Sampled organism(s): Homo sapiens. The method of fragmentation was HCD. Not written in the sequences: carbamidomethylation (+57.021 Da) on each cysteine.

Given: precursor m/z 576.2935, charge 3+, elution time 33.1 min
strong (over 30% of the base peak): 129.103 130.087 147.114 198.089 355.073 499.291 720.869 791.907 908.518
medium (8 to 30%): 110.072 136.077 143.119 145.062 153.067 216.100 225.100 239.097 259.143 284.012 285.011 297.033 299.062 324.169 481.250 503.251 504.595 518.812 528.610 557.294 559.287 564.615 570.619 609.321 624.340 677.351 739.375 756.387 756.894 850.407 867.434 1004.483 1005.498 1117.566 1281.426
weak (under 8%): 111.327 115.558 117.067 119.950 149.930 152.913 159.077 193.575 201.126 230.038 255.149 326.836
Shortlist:
1) GSAASHVLHQDSGLGYK: almost certain
Mods: none
Elemental formula: C74H115N23O25
Precursor mass error: +8.8 ppm
Share of listed intensity explained: 53%
Bonds covered: 10 of 16
Protein: Terminal nucleotidyltransferase 5A (TENT5A, Q96IP4)
Species: Homo sapiens
Stretches of unproven order: G1-S2, H6-V7, S12-Y16
Fragment matches:
m/z 110.072: imm(H)
m/z 117.067: a2
m/z 129.103: y1-H2O
m/z 130.087: y1-NH3
m/z 136.077: imm(Y)
m/z 145.062: b2
m/z 147.114: y1
m/z 159.077: int SA
m/z 198.089: b3-H2O
m/z 216.100: b3
m/z 225.100: int SH
m/z 324.169: int SHV
m/z 504.595: y14+++
m/z 559.287: y10++
m/z 570.619: precursor-NH3+++
m/z 624.340: y6
m/z 677.351: y12++
m/z 720.869: y13++
m/z 739.375: y7
m/z 756.387: y14++
m/z 756.894: y14++ isotope
m/z 791.907: y15++
m/z 850.407: y8-NH3
m/z 867.434: y8
m/z 1004.483: y9
m/z 1117.566: y10